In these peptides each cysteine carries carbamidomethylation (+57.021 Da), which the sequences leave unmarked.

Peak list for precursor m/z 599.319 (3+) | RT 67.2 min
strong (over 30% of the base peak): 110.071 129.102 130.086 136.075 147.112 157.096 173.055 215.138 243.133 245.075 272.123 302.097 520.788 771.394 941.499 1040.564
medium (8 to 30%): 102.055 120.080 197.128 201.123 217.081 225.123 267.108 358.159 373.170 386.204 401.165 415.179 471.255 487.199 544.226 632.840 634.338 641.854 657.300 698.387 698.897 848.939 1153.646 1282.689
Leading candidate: VGDEIEIVGIHEETKK (99%)
PTMs: none
Chemical formula: C78H130N20O28
Share of listed intensity explained: 89%
Backbone bonds with an ion: 11 of 15
Neutral mass: 1794.935 Da
Identified fragments:
| m/z | ion |
|---|---|
| 102.06 | Imm-E |
| 110.07 | Imm-H |
| 129.10 | a_2 |
| 130.09 | y_1-NH3 |
| 147.11 | y_1 |
| 157.10 | b_2 |
| 173.06 | internal GD |
| 215.14 | internal EI-CO |
| 217.08 | internal DE-CO |
| 225.12 | internal EI-H2O |
| 243.13 | internal EI |
| 245.08 | internal DE |
| 267.11 | internal HE |
| 272.12 | b_3 |
| 302.10 | internal GDE |
| 358.16 | internal DEI |
| 373.17 | a_4 |
| 386.20 | y_6++ |
| 401.17 | b_4 |
| 415.18 | internal GDEI |
| 471.26 | y_8++ |
| 487.20 | internal DEIE |
| 520.79 | y_9++ |
| 632.84 | y_11-H2O++ |
| 634.34 | y_5 |
| 641.85 | y_11++ |
| 698.39 | y_12++ |
| 771.39 | y_6 |
| 848.94 | y_15++ |
| 941.50 | y_8 |
| 1040.56 | y_9 |
| 1153.65 | y_10 |
| 1282.69 | y_11 |

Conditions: The protein sample was treated with trypsin for digestion. Fragmentation was carried out by HCD, with Q Exactive as the instrument.